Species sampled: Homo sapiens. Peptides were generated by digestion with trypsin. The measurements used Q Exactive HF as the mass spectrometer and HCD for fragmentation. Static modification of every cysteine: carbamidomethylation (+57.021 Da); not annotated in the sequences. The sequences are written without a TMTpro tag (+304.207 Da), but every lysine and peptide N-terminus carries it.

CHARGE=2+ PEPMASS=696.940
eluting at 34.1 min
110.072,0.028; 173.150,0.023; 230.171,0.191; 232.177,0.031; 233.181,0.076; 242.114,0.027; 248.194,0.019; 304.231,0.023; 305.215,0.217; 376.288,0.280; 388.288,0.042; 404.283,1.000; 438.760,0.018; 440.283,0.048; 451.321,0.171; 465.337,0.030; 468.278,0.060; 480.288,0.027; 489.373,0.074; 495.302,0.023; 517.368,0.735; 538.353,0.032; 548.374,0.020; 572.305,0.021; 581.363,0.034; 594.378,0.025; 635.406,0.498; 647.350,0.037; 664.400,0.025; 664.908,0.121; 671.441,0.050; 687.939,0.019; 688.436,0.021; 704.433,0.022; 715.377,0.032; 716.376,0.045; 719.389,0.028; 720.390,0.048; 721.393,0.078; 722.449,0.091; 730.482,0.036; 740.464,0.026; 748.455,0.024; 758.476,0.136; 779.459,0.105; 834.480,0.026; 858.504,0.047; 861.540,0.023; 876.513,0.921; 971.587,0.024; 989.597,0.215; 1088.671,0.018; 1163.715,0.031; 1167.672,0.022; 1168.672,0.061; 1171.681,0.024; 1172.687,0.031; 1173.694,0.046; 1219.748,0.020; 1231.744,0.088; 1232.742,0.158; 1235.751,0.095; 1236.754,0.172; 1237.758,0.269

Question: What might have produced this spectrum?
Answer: VLPGSPSK, probability 99%

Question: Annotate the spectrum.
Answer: 451.32 (y1), 538.35 (y2), 635.41 (y3), 779.46 (y5), 876.51 (y6), 438.76 (y6²⁺), 989.60 (y7), 495.30 (y7²⁺), 404.28 (b1), 517.37 (b2), 671.44 (b4), 758.48 (b5), 704.43 (y4-H2O), 858.50 (y6-H2O), 971.59 (y7-H2O), 740.46 (b5-H2O), 376.29 (a1), 489.37 (a2), 730.48 (a5), 687.94 (precursor-H2O²⁺), 242.11 (int PGS), 305.22 (intact tag), 688.44 (precursor-H2O²⁺ M+1)